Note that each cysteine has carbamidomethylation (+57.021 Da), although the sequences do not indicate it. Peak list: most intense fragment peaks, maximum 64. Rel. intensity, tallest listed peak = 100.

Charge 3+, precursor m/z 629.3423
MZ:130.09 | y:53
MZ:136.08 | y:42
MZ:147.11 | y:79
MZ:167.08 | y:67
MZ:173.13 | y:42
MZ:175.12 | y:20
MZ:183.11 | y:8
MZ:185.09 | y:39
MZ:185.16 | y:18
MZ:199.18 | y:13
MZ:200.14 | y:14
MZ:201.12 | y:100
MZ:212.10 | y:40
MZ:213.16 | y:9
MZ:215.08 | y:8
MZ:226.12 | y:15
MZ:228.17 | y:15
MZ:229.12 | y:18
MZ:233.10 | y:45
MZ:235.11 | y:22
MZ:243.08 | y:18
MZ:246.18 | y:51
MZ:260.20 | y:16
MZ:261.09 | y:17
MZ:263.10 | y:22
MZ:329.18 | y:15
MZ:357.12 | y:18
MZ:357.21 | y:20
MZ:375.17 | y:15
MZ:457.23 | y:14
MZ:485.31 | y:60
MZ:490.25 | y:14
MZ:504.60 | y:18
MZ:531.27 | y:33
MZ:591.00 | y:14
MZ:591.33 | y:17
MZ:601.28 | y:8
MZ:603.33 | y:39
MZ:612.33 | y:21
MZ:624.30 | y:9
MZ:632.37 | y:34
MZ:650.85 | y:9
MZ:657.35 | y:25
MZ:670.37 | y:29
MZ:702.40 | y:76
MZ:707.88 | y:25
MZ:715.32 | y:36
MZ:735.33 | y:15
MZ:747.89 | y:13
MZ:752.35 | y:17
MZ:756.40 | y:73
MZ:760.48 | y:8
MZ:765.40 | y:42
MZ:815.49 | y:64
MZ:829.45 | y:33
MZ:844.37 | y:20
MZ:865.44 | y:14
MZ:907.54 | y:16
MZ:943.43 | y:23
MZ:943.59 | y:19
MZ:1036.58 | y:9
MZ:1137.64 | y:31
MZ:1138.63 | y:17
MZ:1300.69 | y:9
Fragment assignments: 147.11 y1, 246.18 y2, 490.25 y4, 603.33 y5, 702.40 y6, 815.49 y7, 943.59 y8, 765.40 y13^2+, 829.45 y14^2+, 591.00 y15^3+, 229.12 b2, 357.21 b3, 715.32 b6, 844.37 b7, 943.43 b8, 756.40 b13^2+, 130.09 y1-NH3, 228.17 y2-H2O, 747.89 b13-NH3^2+, 201.12 a2, 185.16 int IV-CO, 213.16 int IV, 457.23 int VLDE, 591.33 y15^3+ M+1
Proposed peptides:
* DLKDQDEVKIVLDEVK - 99%
Formula: C82H140N20O30 | Monoisotopic mass: 1885.0044 Da | Error: +0.3 ppm | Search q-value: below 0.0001 | Residues the ladder does not order: D4-D6
Probable co-eluting peptide: EMNPNYTEFKFPQIK (3+), giving 260.20 y2, 261.09 b2, 485.31 y4, 632.37 y5, 907.54 y7, 1036.58 y8, 1300.69 y10

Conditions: The sample was prepared from Nasonia vitripennis. Digested with trypsin. Measurements were performed with Q Exactive HF as the instrument.